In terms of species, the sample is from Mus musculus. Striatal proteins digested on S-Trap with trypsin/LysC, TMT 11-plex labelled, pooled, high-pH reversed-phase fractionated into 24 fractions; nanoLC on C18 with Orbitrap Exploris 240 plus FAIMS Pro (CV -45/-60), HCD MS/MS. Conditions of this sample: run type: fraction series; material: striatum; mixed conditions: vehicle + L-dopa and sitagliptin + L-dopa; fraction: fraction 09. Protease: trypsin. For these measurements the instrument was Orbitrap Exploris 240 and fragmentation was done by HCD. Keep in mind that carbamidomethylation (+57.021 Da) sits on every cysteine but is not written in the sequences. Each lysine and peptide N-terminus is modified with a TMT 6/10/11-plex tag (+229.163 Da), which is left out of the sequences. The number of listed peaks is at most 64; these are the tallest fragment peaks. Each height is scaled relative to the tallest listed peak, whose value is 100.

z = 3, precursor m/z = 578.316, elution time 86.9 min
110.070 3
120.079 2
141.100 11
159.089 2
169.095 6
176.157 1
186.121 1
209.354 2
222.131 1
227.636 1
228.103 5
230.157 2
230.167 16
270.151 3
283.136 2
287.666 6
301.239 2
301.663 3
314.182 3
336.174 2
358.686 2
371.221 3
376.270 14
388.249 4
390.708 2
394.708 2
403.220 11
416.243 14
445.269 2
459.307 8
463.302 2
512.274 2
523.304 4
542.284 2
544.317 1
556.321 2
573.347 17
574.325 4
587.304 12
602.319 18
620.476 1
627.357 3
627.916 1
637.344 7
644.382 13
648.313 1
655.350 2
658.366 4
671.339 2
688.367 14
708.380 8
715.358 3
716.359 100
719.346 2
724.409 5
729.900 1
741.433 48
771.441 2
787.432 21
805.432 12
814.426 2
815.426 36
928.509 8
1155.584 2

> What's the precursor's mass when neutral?
1731.926 Da, i.e. (m/z − 1.00728) × 3.

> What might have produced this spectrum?
- WWNVLPANM(ox)K, 99%

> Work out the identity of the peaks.
| m/z | ion |
|---|---|
| 141.100 | int. PA-CO |
| 159.089 | imm W |
| 169.095 | int. PA |
| 230.167 | cleaved tag |
| 283.136 | int. PAN |
| 371.221 | y5-CH4SO++ |
| 376.270 | y1 |
| 388.249 | a1 |
| 394.708 | y5-NH3++ |
| 403.220 | y5++ |
| 416.243 | b1 |
| 459.307 | y2-CH4SO |
| 523.304 | y2 |
| 573.347 | y3-CH4SO |
| 574.325 | a2 |
| 602.319 | b2 |
| 637.344 | y3 |
| 644.382 | y4-CH4SO |
| 688.367 | a3 |
| 708.380 | y4 |
| 716.359 | b3 |
| 741.433 | y5-CH4SO |
| 787.432 | a4 |
| 805.432 | y5 |
| 815.426 | b4 |
| 928.509 | b5 |

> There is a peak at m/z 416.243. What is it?
The identity of the m/z 416.243 peak is b1: the first residue (W), charge 1+.

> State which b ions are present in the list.
b1, b2, b3, b4 and b5.